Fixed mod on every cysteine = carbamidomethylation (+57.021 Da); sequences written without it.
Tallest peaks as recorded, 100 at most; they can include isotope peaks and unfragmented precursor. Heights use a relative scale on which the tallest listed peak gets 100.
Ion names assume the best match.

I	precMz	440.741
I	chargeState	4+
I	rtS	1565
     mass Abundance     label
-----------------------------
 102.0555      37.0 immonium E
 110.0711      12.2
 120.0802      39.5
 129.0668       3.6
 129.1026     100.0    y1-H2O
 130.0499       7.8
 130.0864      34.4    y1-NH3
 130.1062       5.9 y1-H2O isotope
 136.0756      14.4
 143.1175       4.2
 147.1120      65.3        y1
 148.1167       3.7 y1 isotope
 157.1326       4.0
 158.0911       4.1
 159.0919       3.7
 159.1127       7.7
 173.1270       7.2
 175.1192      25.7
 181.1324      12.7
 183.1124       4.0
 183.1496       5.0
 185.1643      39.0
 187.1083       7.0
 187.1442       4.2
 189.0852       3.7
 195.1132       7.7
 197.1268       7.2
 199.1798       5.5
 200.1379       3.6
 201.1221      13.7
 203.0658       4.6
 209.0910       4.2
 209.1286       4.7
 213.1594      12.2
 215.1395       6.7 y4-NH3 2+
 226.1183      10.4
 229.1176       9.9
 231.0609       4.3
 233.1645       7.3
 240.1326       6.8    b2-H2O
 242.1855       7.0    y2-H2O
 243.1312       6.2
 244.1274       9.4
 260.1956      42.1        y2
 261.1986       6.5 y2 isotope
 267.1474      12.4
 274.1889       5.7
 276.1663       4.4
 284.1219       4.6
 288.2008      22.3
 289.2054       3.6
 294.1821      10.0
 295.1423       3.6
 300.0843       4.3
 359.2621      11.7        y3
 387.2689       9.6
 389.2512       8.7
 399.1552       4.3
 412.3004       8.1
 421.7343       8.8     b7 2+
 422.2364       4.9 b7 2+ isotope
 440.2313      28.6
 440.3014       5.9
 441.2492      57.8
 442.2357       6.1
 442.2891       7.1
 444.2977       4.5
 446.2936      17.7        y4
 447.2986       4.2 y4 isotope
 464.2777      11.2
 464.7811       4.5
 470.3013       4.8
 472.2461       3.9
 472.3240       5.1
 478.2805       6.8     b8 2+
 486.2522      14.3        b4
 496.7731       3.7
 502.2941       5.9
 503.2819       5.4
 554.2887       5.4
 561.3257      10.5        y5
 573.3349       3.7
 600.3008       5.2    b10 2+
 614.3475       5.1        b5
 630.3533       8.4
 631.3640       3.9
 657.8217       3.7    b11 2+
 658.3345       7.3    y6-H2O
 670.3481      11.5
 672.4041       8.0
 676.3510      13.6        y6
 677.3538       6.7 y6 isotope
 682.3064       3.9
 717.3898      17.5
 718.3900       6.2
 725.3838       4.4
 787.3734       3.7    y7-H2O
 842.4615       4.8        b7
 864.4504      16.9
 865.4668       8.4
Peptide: KEEVKVEIEDDSVLK (0.99)
PTMs: none
Share of listed intensity explained: 40%
Cleavages seen: 10 of 14
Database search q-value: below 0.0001
Residues whose order the peaks leave open: K1-V4, V6-E7

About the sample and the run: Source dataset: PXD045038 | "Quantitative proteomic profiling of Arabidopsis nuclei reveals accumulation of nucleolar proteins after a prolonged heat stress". The analysed material came from Arabidopsis thaliana. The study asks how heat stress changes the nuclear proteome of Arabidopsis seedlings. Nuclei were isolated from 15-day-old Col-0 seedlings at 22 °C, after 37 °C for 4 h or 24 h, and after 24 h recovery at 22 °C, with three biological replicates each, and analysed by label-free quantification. Sample conditions: strain: Col-0; material: seedling nuclei; time: 15-day-old seedlings; medium: MS medium with 1% sucrose; extract: nuclear protein extract. Protease for the digest: trypsin. Instrument | Q Exactive Plus.